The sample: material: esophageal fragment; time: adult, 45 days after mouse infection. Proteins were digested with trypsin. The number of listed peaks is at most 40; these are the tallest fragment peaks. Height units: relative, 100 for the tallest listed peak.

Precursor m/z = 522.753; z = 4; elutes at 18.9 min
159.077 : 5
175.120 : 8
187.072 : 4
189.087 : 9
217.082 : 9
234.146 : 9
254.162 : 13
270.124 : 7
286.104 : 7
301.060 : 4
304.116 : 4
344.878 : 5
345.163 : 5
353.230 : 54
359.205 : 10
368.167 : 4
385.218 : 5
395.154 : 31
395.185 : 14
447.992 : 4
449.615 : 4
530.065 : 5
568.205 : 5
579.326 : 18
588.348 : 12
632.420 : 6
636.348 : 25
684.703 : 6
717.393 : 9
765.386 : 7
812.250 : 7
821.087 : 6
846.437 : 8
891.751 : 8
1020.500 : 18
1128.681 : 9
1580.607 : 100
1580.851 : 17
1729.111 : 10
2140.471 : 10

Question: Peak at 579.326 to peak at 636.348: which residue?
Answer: The separation is 57.022, consistent with glycine (G) at residue mass 57.021.

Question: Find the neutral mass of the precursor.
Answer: 2086.983 Da, calculated as (m/z − 1.00728) × 4.

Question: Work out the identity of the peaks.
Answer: {"175.120": "y1+", "254.162": "b2+", "286.104": "int(ESS-H2O)", "304.116": "int(ESS)", "353.230": "b3+", "359.205": "y3+", "579.326": "b5+", "588.348": "y5+", "636.348": "b6+", "717.393": "y6+", "765.386": "b7+", "846.437": "y7+", "1020.500": "y9+"}

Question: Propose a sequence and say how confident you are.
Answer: RPVPEGESSESSEETKSPR - confident, 99%